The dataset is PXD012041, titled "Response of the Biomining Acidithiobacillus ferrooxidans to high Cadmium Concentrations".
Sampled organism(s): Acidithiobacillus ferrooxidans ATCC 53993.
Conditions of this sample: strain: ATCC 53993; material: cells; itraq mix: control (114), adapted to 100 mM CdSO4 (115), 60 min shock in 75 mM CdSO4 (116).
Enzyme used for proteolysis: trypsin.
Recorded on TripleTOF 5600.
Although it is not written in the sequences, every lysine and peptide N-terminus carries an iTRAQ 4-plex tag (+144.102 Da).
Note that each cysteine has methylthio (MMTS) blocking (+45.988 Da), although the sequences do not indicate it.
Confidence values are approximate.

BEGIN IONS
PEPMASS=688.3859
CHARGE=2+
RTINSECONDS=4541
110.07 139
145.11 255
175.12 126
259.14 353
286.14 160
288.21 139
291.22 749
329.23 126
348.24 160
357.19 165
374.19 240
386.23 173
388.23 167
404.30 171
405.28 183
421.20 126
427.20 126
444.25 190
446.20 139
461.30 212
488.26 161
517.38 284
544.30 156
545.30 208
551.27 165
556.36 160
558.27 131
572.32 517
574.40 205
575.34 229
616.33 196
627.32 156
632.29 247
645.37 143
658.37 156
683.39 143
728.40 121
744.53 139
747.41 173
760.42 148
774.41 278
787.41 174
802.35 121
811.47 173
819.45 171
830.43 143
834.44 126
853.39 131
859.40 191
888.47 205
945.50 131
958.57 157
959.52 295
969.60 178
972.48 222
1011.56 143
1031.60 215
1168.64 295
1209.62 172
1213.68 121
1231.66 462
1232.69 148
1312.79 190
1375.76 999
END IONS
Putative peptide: NDEEGLGLLK
P(correct): 90%
Modifications: only the fixed ones | Formula: C54[13C]6H102N14[15N]2O20 | Share of listed intensity explained: 14% | Bond coverage: 4 of 9 | From protein: Large ribosomal subunit protein uL5 (rplE, A0A2W1K7E4) | Location: 163-172 | Species: Acidithiobacillus ferrooxidans
Ions assigned: y1 (291.22), y2 (404.30), y3 (517.38), y4 (574.40), b7 (859.40), b8 (972.48)